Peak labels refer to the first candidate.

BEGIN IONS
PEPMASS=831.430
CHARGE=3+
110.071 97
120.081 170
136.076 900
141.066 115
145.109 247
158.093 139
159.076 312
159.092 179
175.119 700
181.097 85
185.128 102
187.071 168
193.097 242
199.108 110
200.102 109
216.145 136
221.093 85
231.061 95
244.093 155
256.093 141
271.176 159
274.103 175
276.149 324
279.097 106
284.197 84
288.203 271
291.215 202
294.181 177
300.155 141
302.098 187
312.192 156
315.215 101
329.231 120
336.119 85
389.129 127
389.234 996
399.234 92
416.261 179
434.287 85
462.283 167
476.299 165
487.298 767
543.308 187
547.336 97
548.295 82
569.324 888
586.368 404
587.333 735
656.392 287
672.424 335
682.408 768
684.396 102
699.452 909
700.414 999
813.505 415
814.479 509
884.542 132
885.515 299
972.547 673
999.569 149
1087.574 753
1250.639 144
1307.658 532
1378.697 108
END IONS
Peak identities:
immonium Y: 136.076
int(SA-18): 141.066
tag ion: 145.109
y1-17: 158.093
int(SA): 159.076
y1: 175.119
int(PT-18): 181.097
int(IA): 185.128
int(AD): 187.071
int(GY-28): 193.097
int(PT): 199.108
int(AQ): 200.102
int(GY): 221.093
int(DN(deam)): 231.061
int(N(deam)AG): 244.093
int(DSA-18): 256.093
y2-17: 271.176
int(DSA): 274.103
b1: 276.149
int(YD): 279.097
int(LVA): 284.197
y2: 288.203
int(LPT-18): 294.181
int(IAD): 300.155
int(ADN(deam)): 302.098
int(LPT): 312.192
int(GYD): 336.119
int(DSAD): 389.129
b2: 389.234
y3-17: 399.234
y3: 416.261
y4: 487.298
b4-18: 569.324
y5: 586.368
b4: 587.333
a5: 672.424
b5-18: 682.408
y6: 699.452
b5: 700.414
b6: 813.505
y7: 814.479
b7: 884.542
y8: 885.515
y9: 972.547
b8: 999.569
y10: 1087.574
y11: 1250.639
y12: 1307.658
y13: 1378.697
Matches:
#1 (itraq4)-MLPTIIADN(deam)AGYDSADLVAQLR | 0.90
#2 (itraq4)-MLPTIIADNAGYDSADLVAQLR with an M+1 precursor | 0.05
Mods: an iTRAQ 4-plex tag on the N-terminus and deamidation on N9; Calculated mass: 2491.2750 Da; Backbone bonds with an ion: 20 of 21; Species: Mus musculus; Measured neutral mass: 2491.268 Da; Order not shown by the fragments: P3-T4

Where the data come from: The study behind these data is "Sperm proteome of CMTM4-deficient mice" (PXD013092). In terms of species, the sample is from Mus musculus. Sample conditions: material: sperm; itraq mix: Cmtm4 knockout and wild type. The peptides come from proteins digested with trypsin. Recorded on Q Exactive.